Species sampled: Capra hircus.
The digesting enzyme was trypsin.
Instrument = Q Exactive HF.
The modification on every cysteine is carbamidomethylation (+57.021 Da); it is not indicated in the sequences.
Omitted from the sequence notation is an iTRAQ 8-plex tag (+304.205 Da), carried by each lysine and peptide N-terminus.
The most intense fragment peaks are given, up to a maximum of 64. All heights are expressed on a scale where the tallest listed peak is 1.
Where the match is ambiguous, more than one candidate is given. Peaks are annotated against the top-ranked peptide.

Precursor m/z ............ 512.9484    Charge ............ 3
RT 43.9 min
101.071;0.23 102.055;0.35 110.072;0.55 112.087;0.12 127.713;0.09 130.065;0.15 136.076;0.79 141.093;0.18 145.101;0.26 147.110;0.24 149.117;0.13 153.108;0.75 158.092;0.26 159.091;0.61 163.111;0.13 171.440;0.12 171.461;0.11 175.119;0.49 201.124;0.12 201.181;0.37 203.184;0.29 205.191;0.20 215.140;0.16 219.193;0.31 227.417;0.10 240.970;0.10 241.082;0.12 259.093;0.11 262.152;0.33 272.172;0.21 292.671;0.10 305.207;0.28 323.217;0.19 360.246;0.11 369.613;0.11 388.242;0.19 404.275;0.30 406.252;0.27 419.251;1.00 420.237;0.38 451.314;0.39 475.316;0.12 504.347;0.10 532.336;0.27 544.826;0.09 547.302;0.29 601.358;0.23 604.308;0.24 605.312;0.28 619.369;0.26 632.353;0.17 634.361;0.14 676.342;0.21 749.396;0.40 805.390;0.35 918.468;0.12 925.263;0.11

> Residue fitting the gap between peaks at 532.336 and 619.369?
Peak-to-peak difference 87.033; matches serine (S), residue mass 87.032.

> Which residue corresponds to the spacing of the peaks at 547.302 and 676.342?
That is a gap of 129.040, so it matches glutamate (E) (residue mass 129.043).

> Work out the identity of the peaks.
175.119 [y1 +R] | 547.302 [y4 +LQM] | 676.342 [y5 +E] | 805.390 [y6 +E] | 918.468 [y7 +L] | 419.251 [b1 +N] | 532.336 [b2 +L] | 619.369 [b3 +S] | 158.092 [y1-NH3] | 601.358 [b3-H2O] | 504.347 [a2] | 101.071 [Q immonium] | 102.055 [E immonium] | 112.087 [R-NH3 immonium]

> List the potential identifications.
NLSLEELQMR
Estimated probability: 0.99
Other possibilities: -

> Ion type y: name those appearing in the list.
y1, y4, y5, y6 and y7.

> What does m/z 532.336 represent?
The ion b2 accounts for m/z 532.336: the first 2 residues (NL), charge 1+.

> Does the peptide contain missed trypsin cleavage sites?
None.

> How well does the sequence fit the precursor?
Calc. m/z 512.9501, error -3.3 ppm.